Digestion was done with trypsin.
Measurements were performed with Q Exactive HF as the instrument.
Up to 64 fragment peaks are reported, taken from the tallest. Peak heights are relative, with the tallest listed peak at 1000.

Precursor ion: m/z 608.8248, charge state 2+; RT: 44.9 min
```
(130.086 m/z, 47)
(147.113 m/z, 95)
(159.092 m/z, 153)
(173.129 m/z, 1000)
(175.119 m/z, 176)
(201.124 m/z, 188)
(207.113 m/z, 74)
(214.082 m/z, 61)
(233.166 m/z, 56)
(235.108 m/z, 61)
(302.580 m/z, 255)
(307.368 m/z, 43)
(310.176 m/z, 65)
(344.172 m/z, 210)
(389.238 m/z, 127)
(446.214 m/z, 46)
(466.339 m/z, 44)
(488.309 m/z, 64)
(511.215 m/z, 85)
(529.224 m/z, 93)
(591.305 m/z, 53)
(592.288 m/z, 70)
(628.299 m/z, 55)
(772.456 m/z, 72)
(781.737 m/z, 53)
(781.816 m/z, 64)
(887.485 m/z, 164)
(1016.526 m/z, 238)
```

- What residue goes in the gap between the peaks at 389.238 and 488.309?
  A difference of 99.071 is observed; it matches valine (V), residue mass 99.068.

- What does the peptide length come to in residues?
  The peptide has 11 residues.

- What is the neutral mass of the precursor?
  It comes to 1215.635 Da, via (m/z − 1.00728) × 2.

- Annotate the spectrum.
  147.11 is y1 +K, 389.24 is y3 +IE, 488.31 is y4 +V, 772.46 is y7 +ANV, 887.49 is y8 +D, 1016.53 is y9 +E, 201.12 is b2 +TV, 130.09 is y1-NH3, 173.13 is a2

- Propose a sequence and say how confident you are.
  - TVEDANVVIEK | 0.99

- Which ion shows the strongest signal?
  m/z 173.129 is due to a2, that is, the first 2 residues (TV), charge 1+, minus CO.

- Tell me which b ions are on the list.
  b2.